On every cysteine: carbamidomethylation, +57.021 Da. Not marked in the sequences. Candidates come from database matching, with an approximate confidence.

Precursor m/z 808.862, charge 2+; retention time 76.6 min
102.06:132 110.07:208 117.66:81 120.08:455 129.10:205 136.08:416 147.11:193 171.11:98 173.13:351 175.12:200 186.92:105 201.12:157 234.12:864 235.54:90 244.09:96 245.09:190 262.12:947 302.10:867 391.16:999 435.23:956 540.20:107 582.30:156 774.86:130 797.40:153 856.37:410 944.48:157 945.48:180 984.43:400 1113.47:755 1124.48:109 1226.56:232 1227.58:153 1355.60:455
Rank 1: NFEIEQNCFPYR [secure, 99%]
Modifications: only the fixed ones
Backbone bonds with an ion: 8 of 11
Interpreted peaks: 102.06 is immonium E, 120.08 is immonium F, 136.08 is immonium Y, 175.12 is y1, 234.12 is a2, 245.09 is b2-17, 262.12 is b2, 391.16 is b3, 435.23 is y3, 582.30 is y4, 856.37 is y6, 984.43 is y7, 1113.47 is y8, 1226.56 is y9, 1355.60 is y10

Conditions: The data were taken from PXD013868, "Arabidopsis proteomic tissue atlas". Species sampled: Arabidopsis thaliana. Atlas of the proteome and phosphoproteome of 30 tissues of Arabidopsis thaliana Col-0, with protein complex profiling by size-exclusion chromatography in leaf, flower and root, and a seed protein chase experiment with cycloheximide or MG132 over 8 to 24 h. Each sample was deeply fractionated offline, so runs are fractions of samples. The sample: strain: Columbia-0; genotype: wild type. Digestion protease: trypsin. Fragmentation by HCD; spectra measured on Q Exactive HF.